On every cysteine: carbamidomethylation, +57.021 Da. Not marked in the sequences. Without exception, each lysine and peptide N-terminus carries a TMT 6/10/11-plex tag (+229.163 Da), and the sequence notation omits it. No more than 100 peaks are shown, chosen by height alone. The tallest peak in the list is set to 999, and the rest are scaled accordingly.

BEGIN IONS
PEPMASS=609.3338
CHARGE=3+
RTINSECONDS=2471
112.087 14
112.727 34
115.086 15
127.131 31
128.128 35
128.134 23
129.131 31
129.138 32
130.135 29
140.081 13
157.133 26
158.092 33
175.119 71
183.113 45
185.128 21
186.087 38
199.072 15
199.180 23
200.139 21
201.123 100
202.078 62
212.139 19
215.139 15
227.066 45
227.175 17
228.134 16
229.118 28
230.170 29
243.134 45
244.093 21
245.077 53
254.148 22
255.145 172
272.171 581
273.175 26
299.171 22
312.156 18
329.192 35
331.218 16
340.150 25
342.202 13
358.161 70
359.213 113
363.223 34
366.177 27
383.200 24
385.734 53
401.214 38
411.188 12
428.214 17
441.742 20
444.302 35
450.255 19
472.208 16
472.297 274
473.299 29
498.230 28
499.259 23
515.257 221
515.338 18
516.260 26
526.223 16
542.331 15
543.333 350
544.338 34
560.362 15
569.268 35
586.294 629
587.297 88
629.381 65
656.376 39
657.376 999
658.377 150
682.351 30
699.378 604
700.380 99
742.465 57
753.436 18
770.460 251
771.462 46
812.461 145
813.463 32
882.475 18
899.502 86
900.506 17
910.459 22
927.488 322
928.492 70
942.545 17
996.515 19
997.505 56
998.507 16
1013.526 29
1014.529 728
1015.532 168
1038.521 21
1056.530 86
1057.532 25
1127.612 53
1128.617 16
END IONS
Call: EIANLEDILANEPR
Reliability: very strong
Monoisotopic mass: 1824.9784 Da; Precursor error: +0.6 ppm; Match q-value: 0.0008; Protein: DNA gyrase subunit A (gyrA, A0A411DIH4); Residues: 451-464
Matched peaks: y1 (175.119), y2 (272.171), y3 (401.214), y4 (515.257), y5 (586.294), y6 (699.378), y7 (812.461), y8 (927.488), y9 (1056.530), b1 (359.213), b2 (472.297), b3 (543.333), b4 (657.376), b5 (770.460), b6 (899.502), b7 (1014.529), b8 (1127.612), y1-NH3 (158.092), y2-NH3 (255.145), y3-H2O (383.200), y4-NH3 (498.230), y5-NH3 (569.268), y6-NH3 (682.351), y8-NH3 (910.459), y9-H2O (1038.521), b5-NH3 (753.436), b6-NH3 (882.475), b7-H2O (996.515), b7-NH3 (997.505), a1 (331.218), a2 (444.302), a3 (515.338), a4 (629.381), a5 (742.465), internal IA-CO (157.133), internal IA (185.128), internal AN (186.087), internal IL-CO (199.180), internal NL-CO (200.139), internal DI-CO (201.123), internal LE-CO (215.139), internal ED-H2O (227.066), internal IL (227.175), internal NL (228.134), internal DI (229.118), internal LE (243.134), internal NE (244.093), internal ED (245.077), internal IAN (299.171), internal LED-H2O (340.150), internal DIL (342.202), internal LED (358.161), internal ANLE (428.214), imm R-NH3 (112.087), whole tag (230.170), reporter ion (127.131), reporter ion (128.128), reporter ion (128.134), reporter ion (129.131), reporter ion (129.138), reporter ion (130.135), y2 isotope (273.175), b2 isotope (473.299), y4 isotope (516.260), b3 isotope (544.338), y5 isotope (587.297), b4 isotope (658.377), y6 isotope (700.380), b5 isotope (771.462), y7 isotope (813.463), b6 isotope (900.506), y8 isotope (928.492), b7-NH3 isotope (998.507), b7 isotope (1015.532), y9 isotope (1057.532), b8 isotope (1128.617)

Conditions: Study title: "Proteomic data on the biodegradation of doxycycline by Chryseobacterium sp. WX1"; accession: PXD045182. The sample derives from Chryseobacterium sp. P567. Experimental condition: strain: WX1; material: cells; time: 24 h; medium: doxycycline degradation medium. Cleavage enzyme: trypsin. Instrument: Orbitrap Exploris 480; fragmentation: HCD.